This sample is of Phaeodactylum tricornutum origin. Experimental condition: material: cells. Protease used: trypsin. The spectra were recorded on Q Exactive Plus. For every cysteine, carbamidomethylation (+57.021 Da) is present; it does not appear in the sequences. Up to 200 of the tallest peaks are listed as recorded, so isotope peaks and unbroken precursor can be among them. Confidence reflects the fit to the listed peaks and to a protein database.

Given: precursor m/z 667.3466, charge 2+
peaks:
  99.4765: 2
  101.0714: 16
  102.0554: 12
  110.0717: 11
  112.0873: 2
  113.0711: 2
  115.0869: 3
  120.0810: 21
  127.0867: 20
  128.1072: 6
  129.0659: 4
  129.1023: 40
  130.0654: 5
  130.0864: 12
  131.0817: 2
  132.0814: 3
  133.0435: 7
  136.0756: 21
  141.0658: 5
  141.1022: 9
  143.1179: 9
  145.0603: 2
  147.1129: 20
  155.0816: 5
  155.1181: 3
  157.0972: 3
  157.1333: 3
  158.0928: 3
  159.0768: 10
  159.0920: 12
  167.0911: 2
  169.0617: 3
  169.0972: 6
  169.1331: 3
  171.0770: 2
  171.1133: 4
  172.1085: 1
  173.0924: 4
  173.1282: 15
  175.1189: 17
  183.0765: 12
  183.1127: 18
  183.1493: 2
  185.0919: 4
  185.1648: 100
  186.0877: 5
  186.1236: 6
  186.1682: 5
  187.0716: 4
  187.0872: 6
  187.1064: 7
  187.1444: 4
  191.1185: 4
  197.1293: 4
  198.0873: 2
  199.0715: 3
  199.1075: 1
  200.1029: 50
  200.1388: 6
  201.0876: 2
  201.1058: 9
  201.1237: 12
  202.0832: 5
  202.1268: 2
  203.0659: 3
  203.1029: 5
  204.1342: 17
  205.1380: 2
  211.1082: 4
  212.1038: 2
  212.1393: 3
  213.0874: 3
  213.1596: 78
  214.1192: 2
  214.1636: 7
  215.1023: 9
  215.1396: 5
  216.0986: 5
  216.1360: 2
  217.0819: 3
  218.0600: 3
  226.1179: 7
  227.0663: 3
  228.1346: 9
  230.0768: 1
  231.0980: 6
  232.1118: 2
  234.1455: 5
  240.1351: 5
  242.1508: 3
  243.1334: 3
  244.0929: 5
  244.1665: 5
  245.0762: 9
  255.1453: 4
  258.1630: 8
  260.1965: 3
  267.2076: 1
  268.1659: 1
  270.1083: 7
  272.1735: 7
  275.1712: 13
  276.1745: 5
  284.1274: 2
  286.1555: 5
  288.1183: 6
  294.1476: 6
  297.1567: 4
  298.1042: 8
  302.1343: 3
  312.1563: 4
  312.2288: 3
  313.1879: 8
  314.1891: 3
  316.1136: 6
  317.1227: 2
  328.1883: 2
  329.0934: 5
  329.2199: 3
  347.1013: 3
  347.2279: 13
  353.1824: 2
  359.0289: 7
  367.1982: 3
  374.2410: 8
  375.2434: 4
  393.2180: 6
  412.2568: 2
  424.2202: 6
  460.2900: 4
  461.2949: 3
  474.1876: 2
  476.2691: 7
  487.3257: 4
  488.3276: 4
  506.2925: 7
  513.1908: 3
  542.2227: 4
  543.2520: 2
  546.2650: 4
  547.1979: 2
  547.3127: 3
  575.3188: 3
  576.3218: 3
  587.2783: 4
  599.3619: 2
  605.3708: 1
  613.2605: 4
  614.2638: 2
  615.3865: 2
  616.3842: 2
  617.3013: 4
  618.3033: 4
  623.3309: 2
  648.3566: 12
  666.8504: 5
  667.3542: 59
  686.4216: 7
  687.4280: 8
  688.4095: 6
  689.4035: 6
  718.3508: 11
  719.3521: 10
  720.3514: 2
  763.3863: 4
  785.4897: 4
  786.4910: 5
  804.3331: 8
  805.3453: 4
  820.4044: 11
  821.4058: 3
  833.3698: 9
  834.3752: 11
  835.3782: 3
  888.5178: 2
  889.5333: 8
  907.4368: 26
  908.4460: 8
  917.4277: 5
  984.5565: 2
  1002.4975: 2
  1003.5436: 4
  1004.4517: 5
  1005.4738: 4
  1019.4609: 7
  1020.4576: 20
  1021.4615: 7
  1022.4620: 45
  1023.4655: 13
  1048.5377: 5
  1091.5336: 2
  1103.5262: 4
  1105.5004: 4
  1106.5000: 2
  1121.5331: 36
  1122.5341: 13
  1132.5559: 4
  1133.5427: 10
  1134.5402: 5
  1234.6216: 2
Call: VLVDSGDTAESLK (confidence 0.99)
Modifications: none; Chemical formula: C56H96N14O23; Calculated monoisotopic mass: 1332.6773 Da; Intensity explained: 34%; Backbone bonds with an ion: 12 of 12; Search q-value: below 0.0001; Source protein: Phosphoribosylformylglycinamidine cyclo-ligase (PHATRDRAFT_47067, B7G2B9); Residues: 856-868; Taxon: Phaeodactylum tricornutum; Neutral mass: 1332.679 Da; Order not fixed by the main ion series: none
Peak assignments: a2 = 185.1648, b2 = 213.1596, y10 = 1022.4620, y1-H2O = 129.1023, y11 = 1121.5331, y9 = 907.4368, y1 = 147.1129, y10 iso1 = 1023.4655, y11 iso1 = 1122.5341, y3 = 347.2279, y6 = 648.3566, y1-NH3 = 130.0864, immonium E = 102.0554, y8 = 820.4044, y9 iso1 = 908.4460, internal DTA-H2O = 270.1083, b2 iso1 = 214.1636, y4 = 476.2691, internal DTA = 288.1183, a2 iso1 = 186.1682, y10-H2O = 1004.4517, y7 = 763.3863, y11-H2O = 1103.5262, y2 = 260.1965, internal VDS = 302.1343, y5 = 547.3127, y8 iso1 = 821.4058, y3-H2O = 329.2199, b3 = 312.2288, internal LVD = 328.1883, y12 = 1234.6216
Likely co-fragmented peptide: INSTLGCYGYGK (2+, m/z 666.82): y2 = 204.1342, b2 = 228.1346, y3 = 367.1982, y4 = 424.2202, y5 = 587.2783, y7 = 804.3331, y10 = 1105.5004